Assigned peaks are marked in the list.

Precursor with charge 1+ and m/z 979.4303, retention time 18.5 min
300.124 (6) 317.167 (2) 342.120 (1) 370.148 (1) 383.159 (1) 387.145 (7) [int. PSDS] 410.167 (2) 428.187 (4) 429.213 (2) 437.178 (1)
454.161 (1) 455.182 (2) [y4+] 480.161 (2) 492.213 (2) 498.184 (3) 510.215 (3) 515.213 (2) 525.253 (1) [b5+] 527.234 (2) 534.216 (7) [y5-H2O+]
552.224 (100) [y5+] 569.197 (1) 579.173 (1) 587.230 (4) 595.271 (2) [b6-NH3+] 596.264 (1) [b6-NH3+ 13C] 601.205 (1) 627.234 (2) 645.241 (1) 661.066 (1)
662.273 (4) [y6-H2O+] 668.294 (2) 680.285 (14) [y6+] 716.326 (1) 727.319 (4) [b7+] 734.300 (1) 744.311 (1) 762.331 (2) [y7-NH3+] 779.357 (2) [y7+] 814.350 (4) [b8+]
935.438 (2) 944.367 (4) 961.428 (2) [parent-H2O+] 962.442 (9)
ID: AEVQPSDSF - 0.99
Chemical formula: C42H62N10O17 | Monoisotopic mass: 978.4294 Da | Explained intensity: 70% | Bond coverage: 6 of 8 | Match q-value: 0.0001 | From protein: NFX1-type zinc finger-containing protein 1 (ZNFX1, Q9P2E3) | Protein positions: 495-503 | Neutral mass: 978.423 Da

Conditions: The sample comes from Homo sapiens. Conditions of this sample: material: pleural effusion cells; clinical group: epithelioid malignant pleural mesothelioma; extract: HLA class I peptides (W6/32 immunoprecipitation). Enzyme: none (no digestion step). Spectrometer: Bruker Daltonics timsTOF series.